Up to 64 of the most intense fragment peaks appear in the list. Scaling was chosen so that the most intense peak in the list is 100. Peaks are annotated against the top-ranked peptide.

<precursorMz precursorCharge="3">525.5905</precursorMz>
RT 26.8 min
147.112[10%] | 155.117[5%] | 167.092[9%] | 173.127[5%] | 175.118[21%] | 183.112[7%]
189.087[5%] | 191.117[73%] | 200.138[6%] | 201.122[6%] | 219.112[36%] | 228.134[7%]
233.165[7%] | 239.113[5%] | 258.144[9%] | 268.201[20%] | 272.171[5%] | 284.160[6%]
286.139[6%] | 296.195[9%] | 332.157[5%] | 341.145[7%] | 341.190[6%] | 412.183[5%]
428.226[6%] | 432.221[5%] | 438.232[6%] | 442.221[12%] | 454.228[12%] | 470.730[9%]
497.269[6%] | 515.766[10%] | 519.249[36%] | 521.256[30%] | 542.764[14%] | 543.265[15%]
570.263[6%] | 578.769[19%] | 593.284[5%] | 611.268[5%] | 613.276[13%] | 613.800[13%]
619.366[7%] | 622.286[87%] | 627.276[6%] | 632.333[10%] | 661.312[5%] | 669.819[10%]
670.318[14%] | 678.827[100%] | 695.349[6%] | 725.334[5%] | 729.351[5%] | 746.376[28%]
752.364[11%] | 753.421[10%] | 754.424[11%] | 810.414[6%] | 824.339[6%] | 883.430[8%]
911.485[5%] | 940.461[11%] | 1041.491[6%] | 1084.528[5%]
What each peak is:
- 175.12: y1 +R
- 432.22: y3 +QE
- 519.25: y4 +S
- 632.33: y5 +I
- 746.38: y6 +N
- 883.43: y7 +H
- 442.22: y7++
- 940.46: y8 +G
- 470.73: y8++
- 1041.49: y9 +T
- 521.26: y9++
- 578.77: y10++ +D
- 622.29: y11++ +S
- 678.83: y12++ +L
- 752.36: y13++ +F
- 219.11: b2 +AF
- 729.35: y6-NH3
- 570.26: y10-NH3++
- 613.28: y11-H2O++
- 669.82: y12-H2O++
- 670.32: y12-NH3++
- 191.12: a2
- 173.13: internal LS-CO
- 183.11: internal LS-H2O
- 200.14: internal NI-CO
- 201.12: internal LS
- 228.13: internal NI
Matches: {"AFLSDTGHNISQER": "high"}
Modified residues: none | Chemical formula: C66H103N21O24 | Calculated mass: 1573.7485 Da | Precursor mass error: +0.8 ppm | Explained intensity: 67% | Bond coverage: 12 of 13 | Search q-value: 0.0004

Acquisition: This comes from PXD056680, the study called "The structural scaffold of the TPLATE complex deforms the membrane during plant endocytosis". Sample origin: Arabidopsis thaliana. Proteolytic enzyme: trypsin.